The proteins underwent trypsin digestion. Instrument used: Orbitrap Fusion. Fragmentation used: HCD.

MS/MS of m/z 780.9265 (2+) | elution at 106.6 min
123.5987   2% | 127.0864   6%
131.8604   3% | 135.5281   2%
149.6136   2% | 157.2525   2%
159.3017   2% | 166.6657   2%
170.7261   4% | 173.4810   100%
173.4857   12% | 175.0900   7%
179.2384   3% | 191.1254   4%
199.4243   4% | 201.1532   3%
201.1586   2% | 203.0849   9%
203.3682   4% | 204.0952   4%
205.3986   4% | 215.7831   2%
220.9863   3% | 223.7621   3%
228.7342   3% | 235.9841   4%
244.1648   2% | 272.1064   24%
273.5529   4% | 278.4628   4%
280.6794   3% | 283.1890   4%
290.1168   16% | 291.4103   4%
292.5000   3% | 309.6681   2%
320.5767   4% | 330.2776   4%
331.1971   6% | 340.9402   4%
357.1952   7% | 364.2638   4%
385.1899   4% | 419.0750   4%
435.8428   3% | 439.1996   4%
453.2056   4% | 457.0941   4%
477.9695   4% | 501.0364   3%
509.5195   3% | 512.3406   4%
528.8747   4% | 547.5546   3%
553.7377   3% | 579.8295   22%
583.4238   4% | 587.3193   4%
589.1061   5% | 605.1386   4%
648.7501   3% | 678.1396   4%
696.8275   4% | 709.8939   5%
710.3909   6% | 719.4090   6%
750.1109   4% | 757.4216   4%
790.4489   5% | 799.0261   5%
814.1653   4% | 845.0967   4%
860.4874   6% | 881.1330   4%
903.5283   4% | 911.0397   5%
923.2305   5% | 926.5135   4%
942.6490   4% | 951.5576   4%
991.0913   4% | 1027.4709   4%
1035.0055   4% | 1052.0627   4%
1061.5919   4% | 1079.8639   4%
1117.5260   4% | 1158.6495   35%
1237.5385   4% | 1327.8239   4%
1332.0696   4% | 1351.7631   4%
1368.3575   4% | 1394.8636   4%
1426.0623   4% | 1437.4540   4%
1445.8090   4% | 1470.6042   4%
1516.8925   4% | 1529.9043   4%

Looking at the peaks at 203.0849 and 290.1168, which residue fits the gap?
The match is serine (S): gap 87.0319, residue mass 87.0320.

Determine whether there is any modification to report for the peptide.
Modifications to report: none.

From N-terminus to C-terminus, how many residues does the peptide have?
Its length is 16 residues.

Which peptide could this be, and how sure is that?
AMSLPTGLAFVAASPK
How sure: 99%

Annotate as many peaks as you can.
244.1648 y2 +PK | 331.1971 y3 +S | 719.4090 y7 | 790.4489 y8 +A | 903.5283 y9 +L | 1061.5919 y11 +TG | 1158.6495 y12 +P | 579.8295 y12²⁺ | 203.0849 b2 +AM | 290.1168 b3 +S | 272.1064 b3-H2O | 385.1899 b4-H2O | 175.0900 a2 | 587.3193 int(PTGLAF)

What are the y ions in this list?
y2, y3, y7, y8, y9, y11 and y12.